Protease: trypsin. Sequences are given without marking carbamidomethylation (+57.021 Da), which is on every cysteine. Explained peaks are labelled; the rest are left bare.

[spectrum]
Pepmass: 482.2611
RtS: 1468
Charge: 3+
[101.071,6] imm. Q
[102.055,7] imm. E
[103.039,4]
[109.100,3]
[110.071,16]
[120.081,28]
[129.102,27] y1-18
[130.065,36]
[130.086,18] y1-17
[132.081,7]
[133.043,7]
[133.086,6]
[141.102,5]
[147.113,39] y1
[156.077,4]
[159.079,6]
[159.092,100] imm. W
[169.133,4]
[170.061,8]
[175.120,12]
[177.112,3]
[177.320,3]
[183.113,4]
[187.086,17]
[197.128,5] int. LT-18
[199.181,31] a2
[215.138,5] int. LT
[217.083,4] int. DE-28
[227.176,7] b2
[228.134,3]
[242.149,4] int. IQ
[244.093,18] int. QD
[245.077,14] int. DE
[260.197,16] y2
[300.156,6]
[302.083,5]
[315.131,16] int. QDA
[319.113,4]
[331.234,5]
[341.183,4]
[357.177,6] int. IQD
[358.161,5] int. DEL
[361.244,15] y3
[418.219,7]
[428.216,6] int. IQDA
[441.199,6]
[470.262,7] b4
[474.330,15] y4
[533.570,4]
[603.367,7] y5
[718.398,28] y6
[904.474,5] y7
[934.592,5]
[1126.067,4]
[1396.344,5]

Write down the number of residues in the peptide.
Its length is 12 residues.

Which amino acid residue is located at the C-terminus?
Lysine (K)

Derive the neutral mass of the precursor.
1443.761 Da. Working: subtract the proton mass 1.00728 from the m/z, then multiply by 3.

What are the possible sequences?
IIQDAWDELTLK (prob. 0.99)

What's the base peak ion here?
m/z: 159.092 | Ion: imm. W | Description: the immonium ion of tryptophan

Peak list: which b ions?
b2 and b4.